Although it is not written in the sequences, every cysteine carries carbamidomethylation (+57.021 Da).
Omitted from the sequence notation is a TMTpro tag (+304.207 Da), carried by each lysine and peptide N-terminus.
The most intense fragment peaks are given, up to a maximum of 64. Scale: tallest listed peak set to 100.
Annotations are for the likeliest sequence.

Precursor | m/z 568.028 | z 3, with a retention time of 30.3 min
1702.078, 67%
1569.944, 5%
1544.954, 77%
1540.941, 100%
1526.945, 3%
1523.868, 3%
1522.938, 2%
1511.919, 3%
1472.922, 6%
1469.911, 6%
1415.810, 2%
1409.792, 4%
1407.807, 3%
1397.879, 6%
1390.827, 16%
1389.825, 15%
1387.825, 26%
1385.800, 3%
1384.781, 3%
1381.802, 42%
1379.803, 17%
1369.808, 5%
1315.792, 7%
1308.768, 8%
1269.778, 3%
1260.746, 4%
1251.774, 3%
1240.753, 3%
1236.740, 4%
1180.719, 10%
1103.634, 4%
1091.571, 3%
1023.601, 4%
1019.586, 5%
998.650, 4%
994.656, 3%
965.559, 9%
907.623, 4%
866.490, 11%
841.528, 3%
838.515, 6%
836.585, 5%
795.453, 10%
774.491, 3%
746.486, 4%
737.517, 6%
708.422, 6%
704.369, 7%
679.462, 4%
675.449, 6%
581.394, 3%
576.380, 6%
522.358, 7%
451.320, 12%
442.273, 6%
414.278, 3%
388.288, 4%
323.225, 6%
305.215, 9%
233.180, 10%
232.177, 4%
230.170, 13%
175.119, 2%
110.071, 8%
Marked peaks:
| m/z | ion |
|---|---|
| 305.215 | tag ion |
| 451.320 | y1 |
| 522.358 | y2 |
| 708.422 | y4 |
| 737.517 | b1 |
| 795.453 | y5 |
| 836.585 | b2 |
| 866.490 | y6 |
| 907.623 | b3 |
| 965.559 | y7 |
| 994.656 | b4 |
| 1180.719 | b6 |
| 1702.078 | parent |
Likeliest peptide: KVASGEAK
How sure: 90%
Other contenders: -
PTMs: only the fixed ones
Chemical formula: C57[13C]21H135N13[15N]6O21
Intensity explained: 24%
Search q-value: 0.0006
Organism: Rattus norvegicus
Observed mass: 1701.062 Da

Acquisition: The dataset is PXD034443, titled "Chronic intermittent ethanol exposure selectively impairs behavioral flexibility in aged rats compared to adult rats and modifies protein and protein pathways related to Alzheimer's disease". Source organism: Rattus norvegicus. The protease used was trypsin. The data come from Q Exactive HF.